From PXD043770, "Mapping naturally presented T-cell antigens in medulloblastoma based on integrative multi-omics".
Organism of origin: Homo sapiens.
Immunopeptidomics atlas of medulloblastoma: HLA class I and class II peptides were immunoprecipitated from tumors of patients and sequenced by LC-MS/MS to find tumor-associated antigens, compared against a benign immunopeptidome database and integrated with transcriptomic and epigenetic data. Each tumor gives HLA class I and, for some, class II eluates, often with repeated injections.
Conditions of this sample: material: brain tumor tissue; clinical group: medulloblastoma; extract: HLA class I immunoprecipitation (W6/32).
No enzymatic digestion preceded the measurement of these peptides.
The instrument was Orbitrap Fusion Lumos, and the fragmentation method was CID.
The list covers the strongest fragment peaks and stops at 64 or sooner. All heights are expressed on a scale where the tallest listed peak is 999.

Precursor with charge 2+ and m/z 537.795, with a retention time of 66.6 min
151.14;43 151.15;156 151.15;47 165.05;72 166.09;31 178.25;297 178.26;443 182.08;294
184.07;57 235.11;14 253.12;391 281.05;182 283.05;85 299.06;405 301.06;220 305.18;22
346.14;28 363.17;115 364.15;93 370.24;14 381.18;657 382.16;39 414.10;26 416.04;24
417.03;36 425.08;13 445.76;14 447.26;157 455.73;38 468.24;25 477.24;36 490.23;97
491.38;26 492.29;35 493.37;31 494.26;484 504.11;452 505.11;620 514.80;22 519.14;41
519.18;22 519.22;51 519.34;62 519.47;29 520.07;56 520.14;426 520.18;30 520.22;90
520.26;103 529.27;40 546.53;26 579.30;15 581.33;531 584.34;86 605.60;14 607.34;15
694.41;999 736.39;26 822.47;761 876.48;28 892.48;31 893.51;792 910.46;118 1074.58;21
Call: LPQELLQAY
Confidence: near certain, 99%
Theoretical neutral mass: 1073.5757 Da; Matched intensity: 52%; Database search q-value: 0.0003; Protein match: 11-beta-hydroxysteroid dehydrogenase type 2 (HSD11B2, P80365); Order not shown by the fragments: L1-Q3
Ions assigned: {"694.41": "b6+", "893.51": "b8+", "822.47": "b7+", "381.18": "y3+", "581.33": "b5+", "494.26": "y4+", "253.12": "y2+", "182.08": "y1+", "363.17": "y3-H2O+", "364.15": "y3-NH3+", "477.24": "y4-NH3+", "876.48": "b8-NH3+", "736.39": "y6+", "468.24": "b4+", "1074.58": "p+", "607.34": "y5+", "235.11": "y2-H2O+"}